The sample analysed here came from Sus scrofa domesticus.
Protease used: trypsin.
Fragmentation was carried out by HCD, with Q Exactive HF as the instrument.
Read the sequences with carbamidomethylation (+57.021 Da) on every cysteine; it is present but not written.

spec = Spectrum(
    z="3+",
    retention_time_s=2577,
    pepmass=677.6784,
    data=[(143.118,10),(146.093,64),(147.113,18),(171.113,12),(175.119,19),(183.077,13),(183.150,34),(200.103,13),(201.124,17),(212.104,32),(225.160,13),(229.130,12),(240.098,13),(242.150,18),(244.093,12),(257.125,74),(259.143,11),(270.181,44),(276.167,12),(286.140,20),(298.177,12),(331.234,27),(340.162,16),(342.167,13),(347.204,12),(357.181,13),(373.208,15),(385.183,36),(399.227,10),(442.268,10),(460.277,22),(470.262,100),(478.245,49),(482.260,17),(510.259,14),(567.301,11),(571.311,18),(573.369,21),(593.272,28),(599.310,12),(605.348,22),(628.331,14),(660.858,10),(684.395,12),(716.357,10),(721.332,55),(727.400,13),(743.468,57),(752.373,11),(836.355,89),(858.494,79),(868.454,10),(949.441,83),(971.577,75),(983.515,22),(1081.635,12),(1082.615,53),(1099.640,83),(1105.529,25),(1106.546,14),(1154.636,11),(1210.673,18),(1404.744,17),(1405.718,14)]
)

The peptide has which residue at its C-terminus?
That is arginine (R).

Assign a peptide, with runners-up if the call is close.
LSLQDAVAQGVIDQDMATR [0.99]

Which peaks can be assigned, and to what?
175.119	y1
201.124	b2
242.150	int AVA
257.125	int AQG
259.143	y2-NH3
270.181	int GVI
276.167	y2
286.140	int DAV
347.204	y3
442.268	b4
478.245	y4
593.272	y5
628.331	b6
721.332	y6
727.400	b7
836.355	y7
949.441	y8
983.515	b10
1105.529	y10

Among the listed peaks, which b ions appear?
b2, b4, b6, b7 and b10.